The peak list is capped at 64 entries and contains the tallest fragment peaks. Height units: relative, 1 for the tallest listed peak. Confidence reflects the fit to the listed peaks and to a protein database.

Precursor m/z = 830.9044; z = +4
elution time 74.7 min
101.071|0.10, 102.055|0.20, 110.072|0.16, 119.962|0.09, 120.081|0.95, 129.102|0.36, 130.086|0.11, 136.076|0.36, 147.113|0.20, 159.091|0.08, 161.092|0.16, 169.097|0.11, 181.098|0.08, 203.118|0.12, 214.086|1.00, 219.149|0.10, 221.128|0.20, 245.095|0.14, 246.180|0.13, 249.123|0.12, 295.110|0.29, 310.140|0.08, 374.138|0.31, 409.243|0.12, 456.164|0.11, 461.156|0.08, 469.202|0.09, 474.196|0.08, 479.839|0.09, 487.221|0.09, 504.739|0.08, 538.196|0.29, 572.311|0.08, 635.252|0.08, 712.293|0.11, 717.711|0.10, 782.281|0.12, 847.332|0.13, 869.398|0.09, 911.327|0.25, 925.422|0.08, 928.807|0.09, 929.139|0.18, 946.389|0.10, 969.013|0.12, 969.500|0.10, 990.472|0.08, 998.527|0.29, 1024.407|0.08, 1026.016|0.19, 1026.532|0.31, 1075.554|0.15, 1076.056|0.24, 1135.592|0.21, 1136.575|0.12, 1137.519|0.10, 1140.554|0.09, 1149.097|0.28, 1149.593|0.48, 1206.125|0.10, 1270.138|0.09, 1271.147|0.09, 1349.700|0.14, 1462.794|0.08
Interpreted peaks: 101.071 (imm(Q)), 102.055 (imm(E)), 110.072 (imm(H)), 120.081 (imm(F)), 129.102 (y1-H2O), 130.086 (y1-NH3), 136.076 (imm(Y)), 147.113 (y1), 245.095 (int PM[Oxidation]), 246.180 (y2), 295.110 (b2), 374.138 (int PM[Oxidation]E), 409.243 (y3), 474.196 (b4-CH4SO), 487.221 (int PM[Oxidation]EI), 538.196 (b4), 572.311 (y4), 635.252 (b5), 782.281 (b6), 911.327 (b7), 998.527 (y8), 1024.407 (b8), 1026.016 (y17++), 1075.554 (y18++), 1076.056 (y18++ isotope), 1135.592 (y9), 1149.097 (y19++), 1149.593 (y19++ isotope), 1270.138 (y21++), 1349.700 (y11), 1462.794 (y12)
What it could be:
#1 FM[Oxidation]QDPM[Oxidation]EIFVDDETKLTLHGLQQYYVK, probability 0.99
Elemental formula: C150H226N34O47S2
Theoretical neutral mass: 3319.5781 Da
Mass error: +3.1 ppm
Matched intensity: 59%
Cleavages seen: 16 of 26
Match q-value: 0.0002
Protein: Spliceosome RNA helicase DDX39B (DDX39B, Q13838)
Location: 242-268
Protein's organism: Homo sapiens
Order taken from the database: F1-M2, Q3-D4, D11-K15, T17-L18, G20-Q23

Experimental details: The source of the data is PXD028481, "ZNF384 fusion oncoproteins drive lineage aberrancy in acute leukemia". Sample species: Homo sapiens. The sample: extract: RIME chromatin immunoprecipitation. The digestion used trypsin. The peptide ions were fragmented by HCD; the mass spectrometer was Q Exactive.